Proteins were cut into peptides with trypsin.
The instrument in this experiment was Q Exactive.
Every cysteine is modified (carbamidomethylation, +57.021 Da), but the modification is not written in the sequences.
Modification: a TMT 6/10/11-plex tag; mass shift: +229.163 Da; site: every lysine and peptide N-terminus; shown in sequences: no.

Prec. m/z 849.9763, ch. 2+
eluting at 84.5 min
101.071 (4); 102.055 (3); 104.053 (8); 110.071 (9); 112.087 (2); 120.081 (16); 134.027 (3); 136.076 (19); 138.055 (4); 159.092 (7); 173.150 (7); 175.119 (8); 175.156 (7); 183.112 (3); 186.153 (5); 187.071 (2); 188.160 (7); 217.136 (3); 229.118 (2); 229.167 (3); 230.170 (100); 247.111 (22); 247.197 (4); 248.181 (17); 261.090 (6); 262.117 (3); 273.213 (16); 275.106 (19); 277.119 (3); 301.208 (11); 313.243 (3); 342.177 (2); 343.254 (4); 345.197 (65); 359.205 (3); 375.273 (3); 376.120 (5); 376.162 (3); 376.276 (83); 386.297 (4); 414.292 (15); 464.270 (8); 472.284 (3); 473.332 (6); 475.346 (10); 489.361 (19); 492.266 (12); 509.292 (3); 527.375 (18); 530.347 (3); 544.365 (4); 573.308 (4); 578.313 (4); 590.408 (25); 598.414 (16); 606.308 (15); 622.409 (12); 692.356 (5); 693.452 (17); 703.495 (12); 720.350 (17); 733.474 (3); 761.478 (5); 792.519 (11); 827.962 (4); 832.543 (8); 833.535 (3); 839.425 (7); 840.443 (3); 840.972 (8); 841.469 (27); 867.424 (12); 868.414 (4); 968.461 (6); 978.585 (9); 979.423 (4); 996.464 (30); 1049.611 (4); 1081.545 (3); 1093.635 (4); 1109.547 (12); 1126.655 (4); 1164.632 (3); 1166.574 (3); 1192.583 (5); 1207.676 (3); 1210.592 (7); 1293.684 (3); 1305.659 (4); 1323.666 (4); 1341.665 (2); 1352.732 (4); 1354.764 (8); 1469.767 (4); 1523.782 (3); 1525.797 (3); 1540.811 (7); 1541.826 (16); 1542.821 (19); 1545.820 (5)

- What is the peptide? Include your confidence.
  DFNNFEITIK
Conf.: confident, 99%

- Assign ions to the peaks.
  230.170 = whole tag; 376.276 = y1+; 345.197 = b1+; 996.464 = b6+; 841.469 = p-NH3++; 590.408 = y3+; 489.361 = y2+; 720.350 = b4+; 120.081 = immonium F; 606.308 = b3+; 1109.547 = b7+; 703.495 = y4+; 867.424 = b5+; 492.266 = b2+; 464.270 = a2+; 840.972 = p-H2O++; 832.543 = y5+; 1354.764 = y9+; 1210.592 = b8+; 839.425 = a5+; 1192.583 = b8-H2O+; 692.356 = a4+; 1305.659 = b9-H2O+; 578.313 = a3+; 1093.635 = y7+; 979.423 = b6-NH3+; 1323.666 = b9+; 102.055 = immonium E; 277.119 = FE internal; 1207.676 = y8+; 262.117 = FN internal; 376.162 = FNN internal

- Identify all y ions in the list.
  y1, y2, y3, y4, y5, y7, y8 and y9.